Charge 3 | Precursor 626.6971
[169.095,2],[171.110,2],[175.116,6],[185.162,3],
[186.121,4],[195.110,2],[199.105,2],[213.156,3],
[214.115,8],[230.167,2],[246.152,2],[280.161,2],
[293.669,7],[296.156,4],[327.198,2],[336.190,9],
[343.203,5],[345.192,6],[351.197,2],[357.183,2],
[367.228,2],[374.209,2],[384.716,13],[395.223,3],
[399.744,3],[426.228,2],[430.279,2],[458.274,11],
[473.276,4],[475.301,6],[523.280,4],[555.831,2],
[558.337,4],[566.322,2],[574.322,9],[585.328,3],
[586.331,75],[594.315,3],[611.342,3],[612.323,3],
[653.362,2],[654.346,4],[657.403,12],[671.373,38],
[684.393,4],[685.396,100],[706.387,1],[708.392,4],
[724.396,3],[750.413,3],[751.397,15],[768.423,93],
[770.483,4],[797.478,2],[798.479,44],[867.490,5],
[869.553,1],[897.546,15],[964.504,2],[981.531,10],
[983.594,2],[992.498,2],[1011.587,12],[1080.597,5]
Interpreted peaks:
int PT-CO: 171.110
y1: 175.116
int VI-CO: 185.162
int VN-CO: 186.121
int PP: 195.110
int PT: 199.105
int VI: 213.156
int VN: 214.115
tag ion: 230.167
y2: 246.152
int PPT: 296.156
int IVN: 327.198
y6++: 336.190
b1: 345.192
y3-NH3: 357.183
y3: 374.209
y7++: 384.716
int VPPT: 395.223
int PTVQ: 426.228
a2: 430.279
b2: 458.274
y4: 473.276
int PPTVQ: 523.280
a3: 558.337
y5: 574.322
b3: 586.331
int PPTVQA: 594.315
y6-H2O: 653.362
y6-NH3: 654.346
a4: 657.403
y6: 671.373
b4: 685.396
y7-H2O: 750.413
y7-NH3: 751.397
y7: 768.423
a5: 770.483
b5: 798.479
y8: 867.490
a6: 869.553
b6: 897.546
y9-NH3: 964.504
y9: 981.531
a7: 983.594
b7: 1011.587
y10: 1080.597
Peptide candidates:
1. (tmt)-DIQVIVNVPPTVQAR | 99%
PTMs: a TMT 6/10/11-plex tag on the N-terminus | Molecular formula: C81[13C]4H145N22[15N]O24 | Monoisotopic mass: 1877.0937 Da | Error: -12.9 ppm | Share of listed intensity explained: 91% | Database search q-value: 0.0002 | Protein's organism: Mus musculus | Residues the ladder does not order: none

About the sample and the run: The biological material was derived from Mus musculus. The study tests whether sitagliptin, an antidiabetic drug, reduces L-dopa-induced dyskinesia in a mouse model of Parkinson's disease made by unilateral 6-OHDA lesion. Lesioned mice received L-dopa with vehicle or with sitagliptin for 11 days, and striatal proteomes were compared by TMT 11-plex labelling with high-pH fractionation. Experimental condition: run type: fraction series; material: striatum; mixed conditions: vehicle + L-dopa and sitagliptin + L-dopa; fraction: fraction 09. Proteins were subjected to digestion with trypsin. Run on Orbitrap Exploris 240, fragmented with HCD.